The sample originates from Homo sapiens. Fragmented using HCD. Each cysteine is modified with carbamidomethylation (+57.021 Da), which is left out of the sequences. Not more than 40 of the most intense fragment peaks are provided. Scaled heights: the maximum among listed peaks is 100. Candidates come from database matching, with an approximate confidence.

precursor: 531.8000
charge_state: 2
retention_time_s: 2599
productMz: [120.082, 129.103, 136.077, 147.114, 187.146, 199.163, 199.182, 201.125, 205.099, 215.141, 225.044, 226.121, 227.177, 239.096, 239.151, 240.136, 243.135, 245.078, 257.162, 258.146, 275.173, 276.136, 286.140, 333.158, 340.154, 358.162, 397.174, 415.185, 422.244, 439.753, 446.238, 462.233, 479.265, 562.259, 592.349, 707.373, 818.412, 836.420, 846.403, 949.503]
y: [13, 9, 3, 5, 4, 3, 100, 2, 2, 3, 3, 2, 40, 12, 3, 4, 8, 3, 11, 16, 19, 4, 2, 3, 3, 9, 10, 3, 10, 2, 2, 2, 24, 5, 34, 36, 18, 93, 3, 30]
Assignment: ILEDLGFQK - 0.99
Calculated mass: 1061.5757 Da | Explained intensity: 90% | Protein match: Melanoregulin (MREG, Q8N565) | Protein positions: 111-119 | Species: Homo sapiens | Residues the ladder does not order: none
Annotated peaks:
- 199.182: a2
- 836.420: y7
- 227.177: b2
- 707.373: y6
- 592.349: y5
- 949.503: y8
- 479.265: y4
- 275.173: y2
- 818.412: y7-18
- 258.146: y2-17
- 120.082: Imm-F
- 257.162: y2-18
- 422.244: y3
- 129.103: y1-18
- 358.162: int(LED)
- 243.135: int(LE)
- 147.114: y1
- 240.136: y4(2+)
- 276.136: int(FQ)
- 215.141: int(LE-28)
- 340.154: int(LED-18)
- 415.185: int(EDLG)
- 333.158: int(GFQ)
- 245.078: int(ED)
- 205.099: int(GF)
- 462.233: y4-17
- 286.140: int(DLG)